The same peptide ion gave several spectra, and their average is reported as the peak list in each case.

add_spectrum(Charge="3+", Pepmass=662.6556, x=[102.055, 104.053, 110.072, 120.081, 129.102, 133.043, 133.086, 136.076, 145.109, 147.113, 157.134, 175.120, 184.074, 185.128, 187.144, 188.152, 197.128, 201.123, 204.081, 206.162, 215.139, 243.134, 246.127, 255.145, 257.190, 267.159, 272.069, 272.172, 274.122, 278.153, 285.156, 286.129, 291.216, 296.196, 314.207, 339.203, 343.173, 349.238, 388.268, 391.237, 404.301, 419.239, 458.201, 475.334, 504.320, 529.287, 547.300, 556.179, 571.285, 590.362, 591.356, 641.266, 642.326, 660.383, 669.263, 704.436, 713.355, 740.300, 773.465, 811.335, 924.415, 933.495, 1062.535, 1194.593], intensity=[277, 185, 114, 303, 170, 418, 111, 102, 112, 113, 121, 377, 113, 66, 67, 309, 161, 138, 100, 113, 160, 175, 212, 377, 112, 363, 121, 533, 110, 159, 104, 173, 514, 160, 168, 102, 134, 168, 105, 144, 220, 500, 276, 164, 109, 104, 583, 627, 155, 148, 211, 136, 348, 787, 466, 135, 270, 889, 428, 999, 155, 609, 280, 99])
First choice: [+144.1021]-S[+79.9663]EDLAALEC[+57.0215]LLQFPR
Confidence: near certain
Calculated monoisotopic mass: 1984.9451 Da; Protein: Interferon-induced protein with tetratricopeptide repeats 3 (Ifit3, Q64345); Position in protein: 375-389; Protein's organism: Mus musculus
Labelled peaks: 811.335 [b6], 740.300 [b5], 660.383 [y5], 556.179 [b3], 933.495 [y7], 547.300 [y4], 272.172 [y2], 419.239 [y3], 669.263 [b4], 773.465 [y6], 133.043 [imm(C(cam))], 175.120 [y1], 255.145 [y2-NH3], 642.326 [b5-H3PO4], 120.081 [imm(F)], 1062.535 [y8], 102.055 [imm(E)], 458.201 [b3-H3PO4], 713.355 [b6-H3PO4], 246.127 [internal C[+57.0215]L-CO], 243.134 [internal LE], 215.139 [internal LE-CO], 571.285 [b4-H3PO4], 924.415 [b7], 641.266 [a4], 343.173 [b2-H3PO4], 157.134 [internal LA-CO], 145.109 [intact tag], 274.122 [internal C[+57.0215]L], 529.287 [y4-H2O], 185.128 [internal LA]

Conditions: The sample derives from Mus musculus. MS2 fragmentation method: HCD.